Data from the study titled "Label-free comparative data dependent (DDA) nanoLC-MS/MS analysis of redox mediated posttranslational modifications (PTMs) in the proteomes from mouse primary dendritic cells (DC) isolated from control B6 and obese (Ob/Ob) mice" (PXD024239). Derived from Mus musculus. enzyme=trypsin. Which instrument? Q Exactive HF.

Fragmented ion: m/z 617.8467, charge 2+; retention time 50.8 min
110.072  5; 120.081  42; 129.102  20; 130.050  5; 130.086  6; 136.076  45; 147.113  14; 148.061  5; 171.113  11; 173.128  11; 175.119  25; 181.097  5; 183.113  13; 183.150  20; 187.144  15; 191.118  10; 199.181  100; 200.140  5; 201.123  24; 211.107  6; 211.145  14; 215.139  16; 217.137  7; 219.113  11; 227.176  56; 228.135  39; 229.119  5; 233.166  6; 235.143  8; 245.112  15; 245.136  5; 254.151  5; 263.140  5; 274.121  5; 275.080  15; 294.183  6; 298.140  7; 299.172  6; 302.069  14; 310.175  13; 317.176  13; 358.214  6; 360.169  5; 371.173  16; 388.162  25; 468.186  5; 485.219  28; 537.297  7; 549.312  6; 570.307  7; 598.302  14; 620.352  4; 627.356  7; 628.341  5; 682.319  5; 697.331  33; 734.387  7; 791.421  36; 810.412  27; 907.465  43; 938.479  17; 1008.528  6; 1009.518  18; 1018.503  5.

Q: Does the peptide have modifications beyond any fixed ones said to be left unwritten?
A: Yes. Mods: carbamidomethylation on C6.

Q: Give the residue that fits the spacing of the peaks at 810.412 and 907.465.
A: Here the gap is 97.053, a match for proline (P) with its residue mass of 97.053.

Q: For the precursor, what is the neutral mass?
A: In daltons, 1233.679, from (m/z − 1.00728) × 2.

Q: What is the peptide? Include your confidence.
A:
1. ILTPLC(+57.02)NIYK (0.99)

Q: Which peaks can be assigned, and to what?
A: [(129.10, "y1-H2O"), (130.09, "y1-NH3"), (136.08, "immonium Y"), (147.11, "y1"), (199.18, "a2"), (227.18, "b2"), (310.18, "y2"), (371.17, "internal PLC(+57.02)"), (388.16, "internal LC(+57.02)N"), (485.22, "internal PLC(+57.02)N"), (537.30, "y4"), (598.30, "internal PLC(+57.02)NI"), (697.33, "y5"), (810.41, "y6"), (907.47, "y7"), (1008.53, "y8")]

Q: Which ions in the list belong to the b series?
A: b2.

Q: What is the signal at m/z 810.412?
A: m/z: 810.412 | Ion: y6 | Description: the last 6 residues (LCNIYK), charge 1+